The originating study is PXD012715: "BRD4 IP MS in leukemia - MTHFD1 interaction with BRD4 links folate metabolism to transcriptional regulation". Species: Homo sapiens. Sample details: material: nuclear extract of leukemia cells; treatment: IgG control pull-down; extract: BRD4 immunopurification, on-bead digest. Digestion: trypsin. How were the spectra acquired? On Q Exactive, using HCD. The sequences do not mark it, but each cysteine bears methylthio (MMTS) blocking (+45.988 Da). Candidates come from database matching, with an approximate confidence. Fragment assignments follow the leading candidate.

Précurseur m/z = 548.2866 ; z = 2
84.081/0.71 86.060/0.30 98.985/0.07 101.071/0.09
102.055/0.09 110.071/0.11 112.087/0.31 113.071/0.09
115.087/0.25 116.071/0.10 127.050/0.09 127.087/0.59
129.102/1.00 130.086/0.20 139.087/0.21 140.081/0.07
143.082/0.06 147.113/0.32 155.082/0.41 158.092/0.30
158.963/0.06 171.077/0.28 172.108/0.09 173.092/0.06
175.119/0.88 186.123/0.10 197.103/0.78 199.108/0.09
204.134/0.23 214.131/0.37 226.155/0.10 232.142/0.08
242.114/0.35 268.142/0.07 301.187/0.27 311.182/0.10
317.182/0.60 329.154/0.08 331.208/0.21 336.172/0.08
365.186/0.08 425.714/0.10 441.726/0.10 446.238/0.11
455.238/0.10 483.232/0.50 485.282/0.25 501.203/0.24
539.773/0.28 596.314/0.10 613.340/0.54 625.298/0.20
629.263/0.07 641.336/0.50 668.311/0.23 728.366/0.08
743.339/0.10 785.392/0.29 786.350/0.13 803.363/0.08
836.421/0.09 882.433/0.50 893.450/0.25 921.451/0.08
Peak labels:
- y(1), 175.119
- a(2), 127.087
- y(6), 613.340
- b(5), 483.232
- b(2), 155.082
- y(2)-18, 214.131
- immonium R-17, 112.087
- y(1)-17, 158.092
- y(8), 785.392
- precursor-17(2+), 539.773
- y(5), 485.282
- b(7), 668.311
- y(3), 331.208
- a(5), 455.238
- b(3), 311.182
- y(6)-17, 596.314
- immonium Q, 101.071
- b(10), 921.451
- y(2), 232.142
- y(7), 728.366
- internal RGD, 329.154
Match: GPRGDQGPVGR 99%
Modified residues: none | Monoisotopic mass: 1094.5581 Da | Precursor mass error: +0.5 ppm | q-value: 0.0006 | Protein match: Collagen alpha-2(I) chain (COL1A2, P08123) | Neutral mass: 1094.559 Da